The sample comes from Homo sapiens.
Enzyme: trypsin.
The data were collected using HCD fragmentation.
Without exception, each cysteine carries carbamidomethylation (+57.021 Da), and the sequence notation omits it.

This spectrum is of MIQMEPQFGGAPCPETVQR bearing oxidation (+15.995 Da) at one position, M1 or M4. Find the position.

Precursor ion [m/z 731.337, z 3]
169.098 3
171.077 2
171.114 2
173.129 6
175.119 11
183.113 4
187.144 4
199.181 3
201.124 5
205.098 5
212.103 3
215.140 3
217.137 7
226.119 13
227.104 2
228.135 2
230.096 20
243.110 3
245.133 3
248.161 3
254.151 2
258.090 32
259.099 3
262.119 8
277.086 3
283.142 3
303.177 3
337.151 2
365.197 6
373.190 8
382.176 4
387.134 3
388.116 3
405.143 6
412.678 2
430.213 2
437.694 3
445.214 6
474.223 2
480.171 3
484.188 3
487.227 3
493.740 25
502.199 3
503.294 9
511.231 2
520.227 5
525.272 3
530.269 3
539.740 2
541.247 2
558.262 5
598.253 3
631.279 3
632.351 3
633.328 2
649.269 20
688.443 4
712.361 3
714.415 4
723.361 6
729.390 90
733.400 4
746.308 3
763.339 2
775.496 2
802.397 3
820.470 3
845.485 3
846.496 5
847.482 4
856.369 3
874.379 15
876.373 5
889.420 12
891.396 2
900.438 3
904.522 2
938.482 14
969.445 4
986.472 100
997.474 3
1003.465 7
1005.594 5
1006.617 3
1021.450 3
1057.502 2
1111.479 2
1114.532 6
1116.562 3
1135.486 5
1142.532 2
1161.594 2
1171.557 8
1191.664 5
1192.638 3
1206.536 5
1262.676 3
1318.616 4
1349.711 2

b2 at 245.133 and b3 at 373.190: consistent with M4, not with M1. So it is M4: MIQM(+15.99)EPQFGGAPCPETVQR.

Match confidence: very high
Fragment ions: y1 at 175.119, y2 at 303.177, y4 at 503.294, y6 at 729.390, y6²⁺ at 365.197, y7 at 889.420, y7²⁺ at 445.214, y8 at 986.472, y8²⁺ at 493.740, y9 at 1057.502, y10 at 1114.532, y11 at 1171.557, y12 at 1318.616, b2 at 245.133, b3 at 373.190, b4 at 520.227, b5 at 649.269, b7 at 874.379, b8 at 1021.450, b10 at 1135.486, b11 at 1206.536, y6-NH3 at 712.361, y8-NH3 at 969.445, b7-H2O at 856.369, b11-CH4SO at 1142.532, a2 at 217.137, internal AP at 169.098, internal TV-CO at 173.129, internal TV-H2O at 183.113, internal TV at 201.124, internal FG at 205.098, internal PQ at 226.119, internal EP at 227.104, internal VQ at 228.135, internal PC-CO at 230.096, internal PC at 258.090, internal FGG at 262.119, internal M(+15.99)E at 277.086, internal GGAP at 283.142, internal CPE at 387.134, internal QM(+15.99)E at 405.143, internal PCPE at 484.188, internal PQFGG at 487.227, internal QM(+15.99)EP at 502.199